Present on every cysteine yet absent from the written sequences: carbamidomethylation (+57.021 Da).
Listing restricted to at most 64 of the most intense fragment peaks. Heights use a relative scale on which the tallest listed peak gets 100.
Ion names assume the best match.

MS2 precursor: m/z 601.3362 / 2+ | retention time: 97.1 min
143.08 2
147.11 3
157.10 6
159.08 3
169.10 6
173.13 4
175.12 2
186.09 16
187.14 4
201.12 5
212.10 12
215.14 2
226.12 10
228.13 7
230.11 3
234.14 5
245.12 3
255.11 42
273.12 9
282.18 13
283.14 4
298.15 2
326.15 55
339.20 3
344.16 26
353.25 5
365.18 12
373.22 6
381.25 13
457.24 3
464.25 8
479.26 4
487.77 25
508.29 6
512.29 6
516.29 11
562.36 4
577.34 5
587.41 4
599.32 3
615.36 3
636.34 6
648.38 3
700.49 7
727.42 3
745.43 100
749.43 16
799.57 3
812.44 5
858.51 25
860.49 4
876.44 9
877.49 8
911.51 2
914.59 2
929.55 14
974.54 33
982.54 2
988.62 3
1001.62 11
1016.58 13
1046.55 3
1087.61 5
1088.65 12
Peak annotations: y(1) (147.11), y(2) (234.14), y(3) (365.18), y(4) (464.25), y(5) (577.34), y(6) (648.38), y(7) (745.43), y(7)(2+) (373.22), y(8) (858.51), y(9) (929.55), y(10) (1016.58), y(11) (1087.61), b(2) (186.09), b(3) (273.12), b(4) (344.16), b(5) (457.24), y(7)-18 (727.42), b(3)-18 (255.11), b(4)-18 (326.15), a(3) (245.12), internal-AS (159.08), internal-PA (169.10), internal-ASA-18 (212.10), internal-ASA (230.11), internal-ALP (282.18), internal-PALV (381.25), internal-PALVM (512.29), internal-PALVMS (599.32)
Potential peptides:
#1 (+43.01)-AASALPALVMSK (very strong)
Mass error: +3.5 ppm | Matched intensity: 63% | Bonds covered: 11 of 11 | Precursor neutral mass: 1200.658 Da | Order taken from the database: none

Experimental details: Organism of origin: Homo sapiens. Fragmentation by HCD.